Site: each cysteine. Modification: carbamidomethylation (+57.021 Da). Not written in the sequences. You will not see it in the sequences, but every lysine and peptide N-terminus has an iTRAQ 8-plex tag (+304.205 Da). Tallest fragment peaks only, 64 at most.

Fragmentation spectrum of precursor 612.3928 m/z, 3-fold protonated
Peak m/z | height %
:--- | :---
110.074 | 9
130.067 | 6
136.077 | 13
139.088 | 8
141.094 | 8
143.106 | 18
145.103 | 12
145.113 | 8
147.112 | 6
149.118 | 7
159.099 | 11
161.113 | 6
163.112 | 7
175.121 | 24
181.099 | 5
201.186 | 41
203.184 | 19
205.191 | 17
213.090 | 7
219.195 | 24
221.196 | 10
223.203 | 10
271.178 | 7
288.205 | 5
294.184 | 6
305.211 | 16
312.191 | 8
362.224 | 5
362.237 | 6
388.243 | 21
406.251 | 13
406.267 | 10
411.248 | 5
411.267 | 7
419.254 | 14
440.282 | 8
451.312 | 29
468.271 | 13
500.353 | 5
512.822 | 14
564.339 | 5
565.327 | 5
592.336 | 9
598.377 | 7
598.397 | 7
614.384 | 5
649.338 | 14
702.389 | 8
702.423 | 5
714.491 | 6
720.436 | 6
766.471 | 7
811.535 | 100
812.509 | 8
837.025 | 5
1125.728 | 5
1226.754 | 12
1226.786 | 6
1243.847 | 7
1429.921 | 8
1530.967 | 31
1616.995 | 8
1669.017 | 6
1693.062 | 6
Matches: {"TWKPTLVILR": "confident, 99%"}
Formula: C73[13C]14H147N21[15N]2O19
Calculated monoisotopic mass: 1834.1654 Da
Precursor mass error: -4.8 ppm
Explained intensity: 35%
Bonds covered: 7 of 9
Residues the ladder does not order: T5-L6, V7-I8
Interpreted peaks: 811.54: y7; 1530.97: b8-NH3; 175.12: y1; 305.21: whole tag; 512.82: b3++; 406.27: b1; 592.34: b2; 312.19: internal PTL; 1429.92: y9; 271.18: y2-NH3; 1243.85: y8; 294.18: internal PTL-H2O; 714.49: y6; 500.35: y4; 288.21: y2; 564.34: a2

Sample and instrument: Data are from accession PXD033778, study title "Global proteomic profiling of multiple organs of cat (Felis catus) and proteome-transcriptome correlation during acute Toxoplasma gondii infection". The material is from Felis catus. The sample: time: 7 days post-infection. Proteolysis: trypsin. Recorded on TripleTOF 5600.